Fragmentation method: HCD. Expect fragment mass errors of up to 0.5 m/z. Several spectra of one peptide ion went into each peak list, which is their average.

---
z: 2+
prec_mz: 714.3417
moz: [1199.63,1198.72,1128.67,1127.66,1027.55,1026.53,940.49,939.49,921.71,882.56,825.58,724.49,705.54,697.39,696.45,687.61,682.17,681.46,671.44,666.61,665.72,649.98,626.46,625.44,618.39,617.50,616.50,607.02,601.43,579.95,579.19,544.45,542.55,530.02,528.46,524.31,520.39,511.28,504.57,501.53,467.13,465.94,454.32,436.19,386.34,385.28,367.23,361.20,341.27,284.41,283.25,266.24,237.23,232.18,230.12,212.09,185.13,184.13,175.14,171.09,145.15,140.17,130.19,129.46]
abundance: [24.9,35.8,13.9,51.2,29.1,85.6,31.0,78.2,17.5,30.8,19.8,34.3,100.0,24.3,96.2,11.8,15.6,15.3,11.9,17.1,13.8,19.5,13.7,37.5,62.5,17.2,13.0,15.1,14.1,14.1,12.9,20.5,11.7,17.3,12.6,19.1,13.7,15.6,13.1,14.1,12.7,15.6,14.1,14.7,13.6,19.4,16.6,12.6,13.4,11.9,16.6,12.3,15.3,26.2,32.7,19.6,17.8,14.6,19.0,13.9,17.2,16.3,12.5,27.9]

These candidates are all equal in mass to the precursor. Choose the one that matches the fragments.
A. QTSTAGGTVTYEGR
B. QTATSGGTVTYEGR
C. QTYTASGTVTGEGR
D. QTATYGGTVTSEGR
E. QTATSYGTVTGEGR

B

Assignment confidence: 99%
Peak labels: 175.14 y1, 212.09 b2-H2O, 230.12 b2, 232.18 y2, 283.25 b3-H2O, 361.20 y3, 385.28 b4-NH3, 524.31 y4, 625.44 y5, 626.46 y5 13C, 705.54 precursor-H2O^2, 724.49 y6, 825.58 y7, 882.56 y8, 939.49 y9, 940.49 y9 13C, 1026.53 y10, 1027.55 y10 13C, 1127.66 y11, 1128.67 y11 13C, 1198.72 y12, 1199.63 y12 13C